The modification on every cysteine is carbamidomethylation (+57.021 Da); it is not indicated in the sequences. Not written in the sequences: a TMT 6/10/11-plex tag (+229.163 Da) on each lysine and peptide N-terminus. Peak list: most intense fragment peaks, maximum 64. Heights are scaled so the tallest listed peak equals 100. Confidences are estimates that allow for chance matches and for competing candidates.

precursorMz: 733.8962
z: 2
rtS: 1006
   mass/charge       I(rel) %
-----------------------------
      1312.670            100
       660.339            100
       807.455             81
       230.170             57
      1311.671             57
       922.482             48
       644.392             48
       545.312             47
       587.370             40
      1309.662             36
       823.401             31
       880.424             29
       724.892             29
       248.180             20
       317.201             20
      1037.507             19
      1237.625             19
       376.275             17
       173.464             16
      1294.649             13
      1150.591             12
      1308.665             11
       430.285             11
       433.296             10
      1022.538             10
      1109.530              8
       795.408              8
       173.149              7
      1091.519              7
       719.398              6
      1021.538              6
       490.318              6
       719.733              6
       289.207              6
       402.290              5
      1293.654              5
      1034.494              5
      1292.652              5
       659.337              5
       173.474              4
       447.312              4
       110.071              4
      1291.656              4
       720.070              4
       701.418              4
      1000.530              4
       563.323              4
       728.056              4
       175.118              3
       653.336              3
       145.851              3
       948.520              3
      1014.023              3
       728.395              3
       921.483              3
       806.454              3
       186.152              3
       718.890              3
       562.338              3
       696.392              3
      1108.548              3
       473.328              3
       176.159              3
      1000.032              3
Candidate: SLDDYGPGGK
Estimated probability: 99%
Molecular formula: C59[13C]8H105N13[15N]2O21
Mass error: -2.7 ppm
Share of listed intensity explained: 61%
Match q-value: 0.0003
Source protein: beta-glucosidase (CTHT_0010430, G0S0L4)
Observed mass: 1465.778 Da
Labelled peaks: 376.275 is y(1); 433.296 is y(2); 490.318 is y(3); 587.370 is y(4); 644.392 is y(5); 807.455 is y(6); 922.482 is y(7); 1037.507 is y(8); 1150.591 is y(9); 317.201 is b(1); 430.285 is b(2); 545.312 is b(3); 660.339 is b(4); 823.401 is b(5); 880.424 is b(6); 1034.494 is b(8); 1091.519 is b(9); 289.207 is a(1); 402.290 is a(2); 795.408 is a(5); 724.892 is parent-H2O^2; 230.170 is whole tag

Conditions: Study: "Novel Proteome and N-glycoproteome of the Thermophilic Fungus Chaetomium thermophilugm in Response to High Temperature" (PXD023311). The sample originates from Thermochaetoides thermophila. Sample details: strain: CGMCC 3.17990; material: mycelium; medium: CCM medium; time: 3 days growth; temperature: 30, 50 and 55 °C mixed in one TMT set; fraction: 13. The sample was digested using trypsin. These are HCD spectra acquired on Q Exactive Plus.